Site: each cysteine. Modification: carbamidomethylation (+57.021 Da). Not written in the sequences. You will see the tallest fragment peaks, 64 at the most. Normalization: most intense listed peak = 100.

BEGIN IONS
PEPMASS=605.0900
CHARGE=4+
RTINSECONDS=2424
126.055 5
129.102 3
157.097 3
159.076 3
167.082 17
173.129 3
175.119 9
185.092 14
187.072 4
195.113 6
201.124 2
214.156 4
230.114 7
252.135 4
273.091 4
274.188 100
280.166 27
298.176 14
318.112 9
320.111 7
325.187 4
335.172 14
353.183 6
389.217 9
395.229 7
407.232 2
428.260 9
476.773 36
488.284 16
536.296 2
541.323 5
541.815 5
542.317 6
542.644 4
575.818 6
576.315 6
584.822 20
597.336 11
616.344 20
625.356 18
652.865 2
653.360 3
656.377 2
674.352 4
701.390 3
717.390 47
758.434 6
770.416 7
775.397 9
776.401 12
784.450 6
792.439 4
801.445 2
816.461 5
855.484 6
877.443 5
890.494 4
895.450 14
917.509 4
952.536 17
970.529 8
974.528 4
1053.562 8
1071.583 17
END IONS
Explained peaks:
157.097  a2
159.076  internal GT
167.082  b2-H2O
173.129  internal SI-CO
175.119  y1
185.092  b2
195.113  y3++
201.124  internal SI
230.114  internal TQ
252.135  internal PPG
274.188  y2
280.166  b3-H2O
298.176  b3
353.183  internal PPGT
389.217  y3
395.229  b4
488.284  y4
536.296  y10++
575.818  y11-H2O++
576.315  y11-H2O++ iso1
584.822  y11++
616.344  y5
625.356  b13++
717.390  y6
792.439  b17-H2O++
801.445  b17++
816.461  y7
917.509  y8
974.528  y9
1053.562  y10-H2O
1071.583  y10
Match: PSIPPPPRAPAPAPPGTVTQVDVR
Reliability: 99%
Chemical formula: C109H177N31O31
Precursor mass error: +3.4 ppm
Intensity explained: 63%
Source protein: Epidermal growth factor receptor kinase substrate 8 (EPS8, Q12929)
Residues: 207-230
Organism: Homo sapiens
Observed mass: 2416.331 Da
Order taken from the database: P1-S2, P5-A13

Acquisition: This sample is of Homo sapiens origin. Peptide fragmentation: HCD.